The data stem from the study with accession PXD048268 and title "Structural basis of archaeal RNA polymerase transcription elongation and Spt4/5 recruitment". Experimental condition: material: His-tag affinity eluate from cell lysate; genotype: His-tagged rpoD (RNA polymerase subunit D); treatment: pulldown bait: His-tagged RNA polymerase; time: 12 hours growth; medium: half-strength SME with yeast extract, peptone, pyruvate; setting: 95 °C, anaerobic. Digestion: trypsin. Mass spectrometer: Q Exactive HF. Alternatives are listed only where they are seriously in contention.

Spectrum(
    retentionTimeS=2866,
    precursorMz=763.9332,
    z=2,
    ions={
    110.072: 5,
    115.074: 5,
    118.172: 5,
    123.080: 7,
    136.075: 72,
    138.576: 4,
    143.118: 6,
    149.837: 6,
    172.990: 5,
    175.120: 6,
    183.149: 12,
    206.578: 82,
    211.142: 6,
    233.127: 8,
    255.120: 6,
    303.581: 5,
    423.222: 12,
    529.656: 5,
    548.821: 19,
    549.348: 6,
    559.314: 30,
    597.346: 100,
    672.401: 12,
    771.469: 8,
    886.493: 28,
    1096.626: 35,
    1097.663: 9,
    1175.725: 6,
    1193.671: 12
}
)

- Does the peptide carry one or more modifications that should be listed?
  No, there is none to report.

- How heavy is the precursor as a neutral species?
  1525.852 Da, obtained as 2 × (m/z − 1.00728).

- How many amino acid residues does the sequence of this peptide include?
  14 residues long.

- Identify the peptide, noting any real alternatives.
  GIYPPIDVLPSLSR (prob. 99%)

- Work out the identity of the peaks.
  597.35	y11++
136.08	immonium Y
1096.63	y10
559.31	y5
886.49	y8
548.82	y10++
1193.67	y11
672.40	y6
183.15	int. PI-CO
423.22	int. PPID
771.47	y7
175.12	y1
211.14	int. PI
143.12	a2

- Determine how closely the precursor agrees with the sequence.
  The calculated m/z is 763.9325, so the error is +0.9 ppm.

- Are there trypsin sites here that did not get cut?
  It has none.